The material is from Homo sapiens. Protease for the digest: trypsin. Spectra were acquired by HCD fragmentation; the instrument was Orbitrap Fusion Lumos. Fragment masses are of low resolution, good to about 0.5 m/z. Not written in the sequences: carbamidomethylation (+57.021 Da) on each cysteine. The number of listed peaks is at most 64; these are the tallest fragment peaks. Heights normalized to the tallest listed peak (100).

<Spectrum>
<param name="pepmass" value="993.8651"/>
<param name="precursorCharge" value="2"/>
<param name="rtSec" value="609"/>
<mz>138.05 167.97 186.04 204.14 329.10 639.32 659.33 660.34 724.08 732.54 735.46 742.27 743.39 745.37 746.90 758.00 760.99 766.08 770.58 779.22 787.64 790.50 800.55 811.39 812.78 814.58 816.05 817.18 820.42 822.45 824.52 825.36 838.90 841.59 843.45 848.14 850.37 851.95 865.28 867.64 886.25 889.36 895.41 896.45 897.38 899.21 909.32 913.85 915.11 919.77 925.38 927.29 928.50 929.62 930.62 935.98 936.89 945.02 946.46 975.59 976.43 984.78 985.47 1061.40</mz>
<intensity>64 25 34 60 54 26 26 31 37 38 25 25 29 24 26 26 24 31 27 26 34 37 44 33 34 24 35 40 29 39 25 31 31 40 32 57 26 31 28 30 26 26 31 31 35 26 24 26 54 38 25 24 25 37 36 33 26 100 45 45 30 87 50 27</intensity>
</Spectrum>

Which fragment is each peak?
984.78 [prec-18(2+)], 329.10 [y3], 946.46 [y10], 732.54 [y15(2+)], 811.39 [b8], 1061.40 [y11], 659.33 [y7], 639.32 [b6], 889.36 [y9], 925.38 [y19(2+)]

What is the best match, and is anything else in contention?
HGVDDDGDDDGDDGGTDGPR
How sure: confident

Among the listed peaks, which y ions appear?
y3, y7, y9, y10, y11, y15 and y19.